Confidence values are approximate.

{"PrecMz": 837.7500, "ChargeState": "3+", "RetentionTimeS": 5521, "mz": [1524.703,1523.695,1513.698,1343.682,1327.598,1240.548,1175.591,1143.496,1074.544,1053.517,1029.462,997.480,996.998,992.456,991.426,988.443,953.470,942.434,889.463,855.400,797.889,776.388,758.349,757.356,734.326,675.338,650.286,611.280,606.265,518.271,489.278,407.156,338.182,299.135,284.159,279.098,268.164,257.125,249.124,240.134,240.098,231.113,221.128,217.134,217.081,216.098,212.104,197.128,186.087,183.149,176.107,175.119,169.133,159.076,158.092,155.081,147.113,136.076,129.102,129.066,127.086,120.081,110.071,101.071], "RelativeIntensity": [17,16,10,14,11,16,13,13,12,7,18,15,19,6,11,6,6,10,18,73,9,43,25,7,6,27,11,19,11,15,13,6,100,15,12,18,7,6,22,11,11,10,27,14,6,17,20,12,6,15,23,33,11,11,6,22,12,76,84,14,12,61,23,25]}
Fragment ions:
175.12,y1
338.18,y2
611.28,y5
758.35,y6
855.40,y7
942.43,y8
1029.46,y9
1143.50,y10
1240.55,y11
1327.60,y12
1523.70,y14
249.12,b2
158.09,y1-NH3
231.11,b2-H2O
776.39,b15-NH3^2+
221.13,a2
127.09,int. GP-CO
155.08,int. GP
159.08,int. GT
169.13,int. PV-CO
186.09,int. QG
197.13,int. PV
212.10,int. PN
216.10,int. SQ
217.08,int. TD
257.13,int. QQ
268.16,int. GPI
279.10,int. DY
284.16,int. PVS
299.14,int. SPN
101.07,imm. Q
120.08,imm. F
136.08,imm. Y
1524.70,y14 isotope
Sequence: FTSQQGPIKPVSPNSSPFGTDYR picked at isotope +1 (very likely)
Formula: C112H168N30O36; Matched intensity: 64%; Backbone bonds with an ion: 12 of 22; Neutral mass: 2510.228 Da (M+1 peak); Stretches of unproven order: F1-T2, S3-K9, P10-V11, G19-D21

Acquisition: The specimen is from Homo sapiens. Sample details: strain: HUVEC (primary human umbilical vein endothelial cells); material: endothelial cells; treatment: interleukin 1-beta; extract: nuclear protein fraction; method: label-free DDA, Q Exactive. The protease used was trypsin. The spectra were recorded with HCD fragmentation.